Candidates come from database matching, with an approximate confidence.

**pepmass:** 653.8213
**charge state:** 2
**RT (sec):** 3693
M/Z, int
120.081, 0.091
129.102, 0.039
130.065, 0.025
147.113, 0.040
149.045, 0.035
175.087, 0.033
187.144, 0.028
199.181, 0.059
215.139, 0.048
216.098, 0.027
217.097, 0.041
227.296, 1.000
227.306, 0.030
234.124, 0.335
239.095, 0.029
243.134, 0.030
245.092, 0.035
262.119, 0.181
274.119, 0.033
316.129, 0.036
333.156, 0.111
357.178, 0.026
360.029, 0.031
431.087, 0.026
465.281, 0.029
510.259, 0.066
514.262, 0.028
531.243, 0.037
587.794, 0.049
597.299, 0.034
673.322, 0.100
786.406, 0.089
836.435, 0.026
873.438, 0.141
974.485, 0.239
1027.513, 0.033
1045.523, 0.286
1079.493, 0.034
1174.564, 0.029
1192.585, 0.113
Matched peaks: 147.11 = y1, 510.26 = y4, 673.32 = y5, 786.41 = y6, 873.44 = y7, 974.49 = y8, 1045.52 = y9, 1192.59 = y10, 262.12 = b2, 333.16 = b3, 129.10 = y1-H2O, 1027.51 = y9-H2O, 514.26 = y9-H2O^2, 587.79 = y10-H2O^2, 245.09 = b2-NH3, 316.13 = b3-NH3, 234.12 = a2, 120.08 = imm(F)
Possible peptides:
* NFATSLYSM(+31.99)IK	highly likely
Mods: dioxidation on M9
Calculated monoisotopic mass: 1305.6275 Da
Matched intensity: 54%
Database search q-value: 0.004
Protein: Annexin A5 (ANXA5, P08758)
Location: 291-301
Observed mass: 1305.628 Da
Residues the ladder does not order: S8-I10

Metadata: Species of origin: Homo sapiens. Protease used: trypsin. These are HCD spectra acquired on Orbitrap Exploris 480.